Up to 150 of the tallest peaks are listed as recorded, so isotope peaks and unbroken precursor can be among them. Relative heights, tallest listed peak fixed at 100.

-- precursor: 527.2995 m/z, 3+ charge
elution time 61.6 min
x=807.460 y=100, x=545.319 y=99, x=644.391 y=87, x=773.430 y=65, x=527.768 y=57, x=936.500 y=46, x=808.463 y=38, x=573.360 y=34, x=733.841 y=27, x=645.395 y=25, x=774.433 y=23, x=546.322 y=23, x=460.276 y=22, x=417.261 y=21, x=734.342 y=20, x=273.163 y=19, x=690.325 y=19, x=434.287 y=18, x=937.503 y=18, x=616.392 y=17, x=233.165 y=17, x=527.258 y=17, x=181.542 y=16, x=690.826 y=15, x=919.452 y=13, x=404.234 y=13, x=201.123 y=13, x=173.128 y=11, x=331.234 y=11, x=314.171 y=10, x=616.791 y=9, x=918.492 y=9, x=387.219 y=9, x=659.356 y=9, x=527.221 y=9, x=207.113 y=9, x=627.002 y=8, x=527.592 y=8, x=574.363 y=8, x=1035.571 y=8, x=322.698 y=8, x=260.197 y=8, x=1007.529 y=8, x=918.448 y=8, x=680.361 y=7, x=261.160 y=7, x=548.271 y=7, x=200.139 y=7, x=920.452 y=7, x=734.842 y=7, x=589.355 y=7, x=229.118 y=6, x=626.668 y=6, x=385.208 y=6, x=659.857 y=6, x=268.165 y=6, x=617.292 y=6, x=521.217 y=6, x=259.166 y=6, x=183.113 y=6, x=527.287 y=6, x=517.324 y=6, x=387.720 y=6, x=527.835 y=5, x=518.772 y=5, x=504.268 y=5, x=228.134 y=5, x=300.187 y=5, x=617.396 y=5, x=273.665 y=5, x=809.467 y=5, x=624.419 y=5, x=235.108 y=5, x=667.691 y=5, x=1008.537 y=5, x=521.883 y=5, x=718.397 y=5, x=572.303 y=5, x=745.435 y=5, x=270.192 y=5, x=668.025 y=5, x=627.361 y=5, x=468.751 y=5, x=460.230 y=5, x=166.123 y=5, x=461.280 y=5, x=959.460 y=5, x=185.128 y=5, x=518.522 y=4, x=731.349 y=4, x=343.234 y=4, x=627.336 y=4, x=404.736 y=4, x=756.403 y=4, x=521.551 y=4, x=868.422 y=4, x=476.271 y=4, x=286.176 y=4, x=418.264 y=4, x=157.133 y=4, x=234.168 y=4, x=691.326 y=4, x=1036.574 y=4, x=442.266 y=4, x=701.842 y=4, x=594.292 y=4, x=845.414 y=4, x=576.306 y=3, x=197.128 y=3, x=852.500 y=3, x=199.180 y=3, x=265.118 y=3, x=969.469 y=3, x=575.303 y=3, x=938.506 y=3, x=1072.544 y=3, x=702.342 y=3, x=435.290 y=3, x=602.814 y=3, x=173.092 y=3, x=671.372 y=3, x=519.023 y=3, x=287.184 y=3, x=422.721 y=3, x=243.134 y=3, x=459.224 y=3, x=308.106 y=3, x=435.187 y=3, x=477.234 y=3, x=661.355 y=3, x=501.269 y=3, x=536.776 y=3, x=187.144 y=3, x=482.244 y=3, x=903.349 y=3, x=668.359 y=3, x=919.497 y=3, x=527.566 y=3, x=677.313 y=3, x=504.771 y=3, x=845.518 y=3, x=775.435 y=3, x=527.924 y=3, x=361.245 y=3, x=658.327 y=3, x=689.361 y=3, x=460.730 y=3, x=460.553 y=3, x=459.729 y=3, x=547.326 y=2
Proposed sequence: RLFQVEYAIEAIK - 0.99
Precursor error: -0.2 ppm | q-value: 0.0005 | Precursor neutral mass: 1578.877 Da
Matched peaks:
- 157.133: internal AI-CO
- 166.123: y3(2+)
- 185.128: internal AI
- 200.139: internal QV-CO
- 201.123: internal VE-CO
- 207.113: internal YA-CO
- 228.134: internal QV
- 229.118: internal VE
- 233.165: internal LF-CO
- 234.168: internal LF-CO M+1
- 235.108: internal YA
- 243.134: internal IE
- 260.197: y2
- 261.160: internal LF
- 270.192: b2
- 273.163: b4(2+)
- 273.665: b4(2+) M+1
- 287.184: y5(2+)
- 314.171: internal AIE
- 322.698: b5(2+)
- 331.234: y3
- 385.208: internal AIEA
- 387.219: b6(2+)
- 387.720: b6(2+) M+1
- 404.234: y7(2+)
- 404.736: y7(2+) M+1
- 417.261: b3
- 418.264: b3 M+1
- 442.266: y4-H2O
- 460.276: y4
- 461.280: y4 M+1
- 468.751: b7(2+)
- 477.234: internal EYAI
- 504.268: b8(2+)
- 504.771: b8(2+) M+1
- 517.324: a4
- 545.319: b4
- 546.322: b4 M+1
- 547.326: b4 M+2
- 573.360: y5
- 574.363: y5 M+1
- 616.392: a5
- 617.396: a5 M+1
- 627.361: b5-NH3
- 644.391: b5
- 645.395: b5 M+1
- 745.435: a6
- 756.403: b6-NH3
- 773.430: b6
- 774.433: b6 M+1
- 775.435: b6 M+2
- 807.460: y7
- 808.463: y7 M+1
- 809.467: y7 M+2
- 936.500: b7
- 937.503: b7 M+1
- 938.506: b7 M+2
- 1007.529: b8
- 1008.537: b8 M+1
- 1035.571: y9
- 1036.574: y9 M+1

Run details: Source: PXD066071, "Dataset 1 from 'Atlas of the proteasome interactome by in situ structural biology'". The biological material was derived from Homo sapiens. Sample conditions: treatment: in situ SDA crosslinking with UV; fraction: SEC fraction 9. The digestion used trypsin. The instrument was Orbitrap Eclipse.